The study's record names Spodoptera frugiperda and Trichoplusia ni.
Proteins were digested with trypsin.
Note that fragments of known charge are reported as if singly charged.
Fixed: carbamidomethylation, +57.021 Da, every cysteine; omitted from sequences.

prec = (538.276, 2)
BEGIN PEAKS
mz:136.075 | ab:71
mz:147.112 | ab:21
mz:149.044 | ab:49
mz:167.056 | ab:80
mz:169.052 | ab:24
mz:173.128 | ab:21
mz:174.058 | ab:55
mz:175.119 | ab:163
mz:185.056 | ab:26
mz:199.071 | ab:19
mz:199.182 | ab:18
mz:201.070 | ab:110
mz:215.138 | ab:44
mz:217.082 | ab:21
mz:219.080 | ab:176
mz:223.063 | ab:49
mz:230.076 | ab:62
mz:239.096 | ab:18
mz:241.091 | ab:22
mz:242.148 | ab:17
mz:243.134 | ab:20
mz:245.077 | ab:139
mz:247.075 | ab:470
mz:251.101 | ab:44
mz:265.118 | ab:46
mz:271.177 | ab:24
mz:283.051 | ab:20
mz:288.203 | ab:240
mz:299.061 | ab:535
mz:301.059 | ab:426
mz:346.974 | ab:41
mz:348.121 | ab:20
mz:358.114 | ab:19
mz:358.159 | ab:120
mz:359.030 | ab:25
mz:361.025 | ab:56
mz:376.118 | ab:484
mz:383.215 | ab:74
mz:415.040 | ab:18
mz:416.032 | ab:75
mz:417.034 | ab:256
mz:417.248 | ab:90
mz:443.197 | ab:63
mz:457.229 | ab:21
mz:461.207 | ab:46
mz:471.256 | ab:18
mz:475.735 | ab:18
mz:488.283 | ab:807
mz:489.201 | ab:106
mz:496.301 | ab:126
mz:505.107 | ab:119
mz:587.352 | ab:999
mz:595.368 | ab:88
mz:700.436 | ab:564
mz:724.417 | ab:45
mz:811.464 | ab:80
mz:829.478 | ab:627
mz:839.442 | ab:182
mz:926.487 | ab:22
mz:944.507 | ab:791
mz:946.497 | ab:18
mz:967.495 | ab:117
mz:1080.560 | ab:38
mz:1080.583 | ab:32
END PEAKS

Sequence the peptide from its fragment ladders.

The precursor m/z of 538.276 at charge 2+ translates to a neutral mass of 1074.537 Da.

In the y series, reading runs from the C-terminus and begins at water plus a proton (19.018):
y1 175.119: +156.101 = R
y2 288.203: +113.084 = L/I
y3 417.248: +129.045 = E
y4 488.283: +71.035 = A
y5 587.352: +99.069 = V
y6 700.436: +113.084 = L/I
y7 829.478: +129.042 = E
y8 944.507: +115.029 = D
The last y ion falls 131.04 short of MH+, which corresponds to M

b series, N-terminal end first, starting from the mass of a proton (1.007):
b2 247.075: +246.068 = a gap (could be D + M, in either order)
b3 376.118: +129.043 = E
b4 489.201: +113.083 = L/I

Assigned peptide MDELVAELR, theoretical mass 1074.538 Da. Caveat: nothing in these steps tells L from I.

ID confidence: near certain
Peak assignments:
- 175.12: y(1)
- 215.14: int EL-CO
- 217.08: int DE-CO
- 219.08: a(2)
- 243.13: int EL
- 245.08: int DE
- 247.08: b(2)
- 271.18: y(2)-NH3
- 288.20: y(2)
- 348.12: a(3)
- 358.16: int DEL
- 376.12: b(3)
- 417.25: y(3)
- 457.23: int DELV
- 461.21: a(4)
- 471.26: y(4)-NH3
- 488.28: y(4)
- 489.20: b(4)
- 587.35: y(5)
- 700.44: y(6)
- 811.46: y(7)-H2O
- 829.48: y(7)
- 926.49: y(8)-H2O
- 944.51: y(8)